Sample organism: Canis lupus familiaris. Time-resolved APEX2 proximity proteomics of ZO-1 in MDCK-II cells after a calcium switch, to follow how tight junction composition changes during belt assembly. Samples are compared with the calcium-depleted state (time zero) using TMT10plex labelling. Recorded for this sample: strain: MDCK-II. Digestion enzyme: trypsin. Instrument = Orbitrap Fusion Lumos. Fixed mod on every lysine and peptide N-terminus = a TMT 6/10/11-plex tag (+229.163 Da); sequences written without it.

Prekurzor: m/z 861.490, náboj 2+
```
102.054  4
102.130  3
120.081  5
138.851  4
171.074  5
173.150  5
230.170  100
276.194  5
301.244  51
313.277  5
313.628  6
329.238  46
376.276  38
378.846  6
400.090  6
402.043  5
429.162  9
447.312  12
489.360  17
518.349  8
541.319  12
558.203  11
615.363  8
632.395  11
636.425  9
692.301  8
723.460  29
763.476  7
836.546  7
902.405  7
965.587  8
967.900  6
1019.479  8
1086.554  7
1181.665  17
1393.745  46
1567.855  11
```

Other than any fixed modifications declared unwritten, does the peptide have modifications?
No, there is none to report.

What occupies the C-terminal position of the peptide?
K, that is, lysine.

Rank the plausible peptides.
VPDTDEISFLK
Chance of being right: 0.99

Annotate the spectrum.
102.054  immonium E
120.081  immonium F
230.170  whole tag
301.244  a1
329.238  b1
376.276  y1
429.162  int(PDTD)
489.360  y2
541.319  b3
558.203  int(PDTDE)
636.425  y3
723.460  y4
836.546  y5
965.587  y6
1086.554  b8
1181.665  y8
1393.745  y10

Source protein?
Ras GTPase-activating protein 1 (RASA1, A0A8C0MND0), residues 270 to 280.